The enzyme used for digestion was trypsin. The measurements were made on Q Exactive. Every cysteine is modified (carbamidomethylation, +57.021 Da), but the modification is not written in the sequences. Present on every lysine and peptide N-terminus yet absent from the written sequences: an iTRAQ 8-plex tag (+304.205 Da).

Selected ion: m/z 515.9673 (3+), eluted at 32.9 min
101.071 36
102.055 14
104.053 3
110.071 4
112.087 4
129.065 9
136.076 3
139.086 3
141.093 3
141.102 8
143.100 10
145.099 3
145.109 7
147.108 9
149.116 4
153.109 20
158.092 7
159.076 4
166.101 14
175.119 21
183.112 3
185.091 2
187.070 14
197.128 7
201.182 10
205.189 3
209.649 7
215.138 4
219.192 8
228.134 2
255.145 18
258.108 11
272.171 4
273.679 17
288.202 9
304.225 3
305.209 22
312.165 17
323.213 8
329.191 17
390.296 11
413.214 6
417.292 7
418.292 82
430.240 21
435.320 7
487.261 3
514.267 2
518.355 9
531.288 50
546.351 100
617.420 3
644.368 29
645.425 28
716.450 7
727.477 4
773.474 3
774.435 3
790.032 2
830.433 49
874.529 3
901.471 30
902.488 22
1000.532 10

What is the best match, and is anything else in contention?
LQVAGEITTGPR (prob. 0.99)

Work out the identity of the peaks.
Imm-Q: 101.07
Imm-E: 102.06
Imm-R-NH3: 112.09
AG internal: 129.07
y1-NH3: 158.09
TG internal: 159.08
y1: 175.12
GE internal: 187.07
IT-H2O internal: 197.13
IT internal: 215.14
QV internal: 228.13
y2-NH3: 255.15
AGE internal: 258.11
y2: 272.17
intact tag: 305.21
y3-NH3: 312.17
y3: 329.19
a1: 390.30
y4-NH3: 413.21
b1: 418.29
y4: 430.24
y5-NH3: 514.27
a2: 518.36
y5: 531.29
b2: 546.35
a3: 617.42
y6: 644.37
b3: 645.43
b4: 716.45
b5: 773.47
y8: 830.43
y9: 901.47
y10: 1000.53